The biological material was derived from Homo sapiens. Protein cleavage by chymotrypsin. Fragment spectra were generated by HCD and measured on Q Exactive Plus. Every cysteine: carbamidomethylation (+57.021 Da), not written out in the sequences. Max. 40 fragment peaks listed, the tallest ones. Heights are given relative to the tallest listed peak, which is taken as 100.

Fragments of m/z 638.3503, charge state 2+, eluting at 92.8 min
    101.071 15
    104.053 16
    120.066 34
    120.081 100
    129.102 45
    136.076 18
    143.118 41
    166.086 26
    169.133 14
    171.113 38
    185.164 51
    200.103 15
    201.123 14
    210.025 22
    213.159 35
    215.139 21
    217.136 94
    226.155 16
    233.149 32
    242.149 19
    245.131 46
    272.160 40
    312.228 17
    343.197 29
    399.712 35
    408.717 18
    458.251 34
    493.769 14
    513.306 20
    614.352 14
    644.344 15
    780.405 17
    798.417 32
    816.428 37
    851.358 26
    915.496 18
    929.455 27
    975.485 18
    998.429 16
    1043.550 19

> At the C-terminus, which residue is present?
That is threonine (T).

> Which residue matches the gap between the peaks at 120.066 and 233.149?
They sit 113.083 apart, and that matches leucine or isoleucine (L/I) (residue mass 113.084).

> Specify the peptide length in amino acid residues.
13 amino acid residues.

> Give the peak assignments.
120.07 y1 +T; 233.15 y2 +L; 245.13 b2 +MI; 644.34 b6; 816.43 b8 +TA; 915.50 b9 +V; 1043.55 b11 +AG; 215.14 y2-18; 272.16 y3-18; 343.20 y4-18; 513.31 y6-18; 614.35 y7-18; 798.42 b8-18; 217.14 a2; 143.12 AV-28 internal; 171.11 AV internal; 200.10 AQ internal; 201.12 TV internal; 242.15 AVA internal; 101.07 Q immonium; 104.05 M immonium

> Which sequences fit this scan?
MIAQTVTAVAGLT (confident)

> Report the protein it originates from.
ADP/ATP translocase 2 (SLC25A5, P05141), residues 215 to 227.